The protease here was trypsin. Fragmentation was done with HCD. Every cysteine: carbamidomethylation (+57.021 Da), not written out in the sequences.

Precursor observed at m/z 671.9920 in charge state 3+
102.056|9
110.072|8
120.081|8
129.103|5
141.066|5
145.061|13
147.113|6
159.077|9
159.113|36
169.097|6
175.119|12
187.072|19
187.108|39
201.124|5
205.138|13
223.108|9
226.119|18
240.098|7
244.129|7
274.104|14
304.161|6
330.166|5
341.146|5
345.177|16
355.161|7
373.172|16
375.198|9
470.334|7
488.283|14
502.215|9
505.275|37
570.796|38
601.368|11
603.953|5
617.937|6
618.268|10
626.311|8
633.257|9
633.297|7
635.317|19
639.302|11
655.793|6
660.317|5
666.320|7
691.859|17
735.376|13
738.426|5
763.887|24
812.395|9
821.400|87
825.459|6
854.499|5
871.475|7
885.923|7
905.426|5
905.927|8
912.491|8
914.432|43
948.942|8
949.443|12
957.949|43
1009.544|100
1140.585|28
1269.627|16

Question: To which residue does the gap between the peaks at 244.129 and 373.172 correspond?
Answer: Observed difference: 129.043. Matching residue: glutamate (E). Residue mass: 129.043.

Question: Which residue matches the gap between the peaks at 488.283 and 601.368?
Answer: Gap: 113.085 | Match: leucine or isoleucine (L/I) | Residue mass: 113.084

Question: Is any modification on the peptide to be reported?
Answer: Yes, it carries deamidation on N5.

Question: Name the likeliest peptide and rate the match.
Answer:
1. VSGEN(deam)GSLEMPSSHILAER | almost certain

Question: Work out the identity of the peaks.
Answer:
y1	175.119
y2	304.161
y3	375.198
y4	488.283
y5	601.368
y6	738.426
y7	825.459
y8	912.491
y9	1009.544
y9++	505.275
y10	1140.585
y10++	570.796
y11	1269.627
y11++	635.317
y12++	691.859
y13++	735.376
y14++	763.887
y15++	821.400
y16++	885.923
y17++	914.432
y18++	957.949
b2	187.108
b3	244.129
b4	373.172
y11-H2O++	626.311
y15-H2O++	812.395
y17-H2O++	905.426
y17-NH3++	905.927
y18-H2O++	948.942
y18-NH3++	949.443
b2-H2O	169.097
b3-H2O	226.119
b4-H2O	355.161
a2	159.113
a4	345.177
parent-NH3+++	666.320
internal-SG	145.061
internal-GE-CO	159.077
internal-GE	187.072
internal-SL	201.124
internal-SGE	274.104
internal-SLE	330.166
Imm-E	102.056
Imm-H	110.072

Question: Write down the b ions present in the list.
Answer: b2, b3 and b4.

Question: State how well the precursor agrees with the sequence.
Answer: Error in ppm: +3.4 (calculated m/z 671.9897).